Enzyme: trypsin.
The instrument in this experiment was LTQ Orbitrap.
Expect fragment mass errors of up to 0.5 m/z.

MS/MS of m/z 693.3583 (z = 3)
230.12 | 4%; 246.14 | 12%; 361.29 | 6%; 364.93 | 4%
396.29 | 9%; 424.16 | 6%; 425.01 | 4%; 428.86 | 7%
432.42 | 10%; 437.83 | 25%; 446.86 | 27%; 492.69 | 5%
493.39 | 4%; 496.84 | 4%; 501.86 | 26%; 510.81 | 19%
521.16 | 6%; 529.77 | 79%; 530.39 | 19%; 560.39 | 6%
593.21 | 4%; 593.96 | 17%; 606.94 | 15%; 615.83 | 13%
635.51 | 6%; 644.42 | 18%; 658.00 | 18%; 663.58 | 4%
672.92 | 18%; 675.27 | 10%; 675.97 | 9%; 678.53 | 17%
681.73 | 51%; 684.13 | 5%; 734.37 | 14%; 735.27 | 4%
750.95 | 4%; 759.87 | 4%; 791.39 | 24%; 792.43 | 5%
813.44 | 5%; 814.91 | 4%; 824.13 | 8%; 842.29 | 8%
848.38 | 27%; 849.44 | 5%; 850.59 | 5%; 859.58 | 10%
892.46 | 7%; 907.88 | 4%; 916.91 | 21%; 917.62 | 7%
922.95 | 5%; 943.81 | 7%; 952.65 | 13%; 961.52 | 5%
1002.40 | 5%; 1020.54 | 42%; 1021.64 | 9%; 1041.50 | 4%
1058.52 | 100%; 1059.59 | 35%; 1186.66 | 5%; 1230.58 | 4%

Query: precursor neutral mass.
Take the m/z, subtract 1.00728, multiply what remains by 3, and you get 2077.053 Da.

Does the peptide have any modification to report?
Yes. The peptide carries the following: propionamide on C14.

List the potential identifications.
GHSLPSVLTQPINC[+71.0371]QADAR
Conf.: good

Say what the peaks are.
246.14 → y2
361.29 → y3
396.29 → b8 2+
432.42 → y4
437.83 → b9-H2O 2+
446.86 → b9 2+
501.86 → b10-H2O 2+
510.81 → b10 2+
529.77 → y9 2+
560.39 → y5
593.96 → y10 2+
606.94 → b12-H2O 2+
615.83 → b12 2+
644.42 → y11 2+
672.92 → b13 2+
734.37 → y6
735.27 → y6 isotope
759.87 → b14 2+
791.39 → b8
792.43 → b8 isotope
814.91 → b15-H2O 2+
824.13 → b15 2+
842.29 → y15 2+
848.38 → y7
849.44 → y7 isotope
850.59 → b16-H2O 2+
859.58 → b16 2+
892.46 → b9
916.91 → b17 2+
952.65 → b18 2+
961.52 → y8
1020.54 → b10
1021.64 → b10 isotope
1041.50 → y9-NH3
1058.52 → y9
1059.59 → y9 isotope
1186.66 → y10
1230.58 → b12

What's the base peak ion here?
The peak at m/z 1058.52 is assigned to y9, which represents the last 9 residues (PINCQADAR), charge 1+.